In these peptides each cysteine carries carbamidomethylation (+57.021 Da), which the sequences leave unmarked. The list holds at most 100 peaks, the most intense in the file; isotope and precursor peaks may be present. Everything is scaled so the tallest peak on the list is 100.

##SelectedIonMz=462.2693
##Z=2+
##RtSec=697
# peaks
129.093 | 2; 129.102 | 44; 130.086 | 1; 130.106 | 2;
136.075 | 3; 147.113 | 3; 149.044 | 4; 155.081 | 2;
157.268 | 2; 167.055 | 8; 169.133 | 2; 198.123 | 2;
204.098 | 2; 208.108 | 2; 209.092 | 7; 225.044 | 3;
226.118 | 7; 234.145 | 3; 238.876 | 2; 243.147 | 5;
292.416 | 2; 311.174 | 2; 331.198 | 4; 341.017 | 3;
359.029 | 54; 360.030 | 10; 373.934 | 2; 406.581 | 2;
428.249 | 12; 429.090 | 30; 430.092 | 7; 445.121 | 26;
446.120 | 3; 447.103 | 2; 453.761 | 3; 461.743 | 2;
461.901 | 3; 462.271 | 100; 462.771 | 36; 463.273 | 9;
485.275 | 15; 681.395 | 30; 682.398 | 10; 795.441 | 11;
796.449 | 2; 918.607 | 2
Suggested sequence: KNPVGPPSK, 0.99
Chemical formula: C41H70N12O12
Theoretical neutral mass: 922.5236 Da
Explained intensity: 62%
Taxon: Dictyostelium discoideum
Observed mass: 922.524 Da
Order taken from the database: P3-V4
Annotated peaks: 147.113: y1; 234.145: y2; 331.198: y3; 428.249: y4; 485.275: y5; 681.395: y7; 795.441: y8; 243.147: b2; 129.102: y1-H2O; 130.086: y1-NH3; 226.118: b2-NH3; 453.761: precursor-NH3(2+); 462.271: precursor(2+); 311.174: int(NPV); 130.106: y1-H2O M+1; 462.771: precursor(2+) M+1; 463.273: precursor(2+) M+2; 682.398: y7 M+1; 796.449: y8 M+1

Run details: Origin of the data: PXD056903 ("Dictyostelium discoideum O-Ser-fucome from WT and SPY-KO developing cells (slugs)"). The specimen is from Dictyostelium discoideum. O-fucosylated proteins of Dictyostelium discoideum slugs were captured by immunoprecipitation with anti-O-Ser-fucose antibodies. Wild-type AX3 was compared with a spy knockout lacking the O-fucosyltransferase, using three biological replicates with three technical replicates each. Anti-FOS antibody bead immunoprecipitation from CHAPS lysate, elution with methylfucoside in urea, reduction, alkylation, LysC/trypsin digestion, C18 cleanup; nanoLC 75 min gradient, Q Exactive Plus, stepped HCD, top 20. Recorded for this sample: strain: AX3; genotype: wild type; treatment: immunoprecipitation with anti-O-Ser-fucose antibody; extract: anti-FOS immunoprecipitate. Digestion: trypsin. Acquired on Q Exactive Plus with HCD.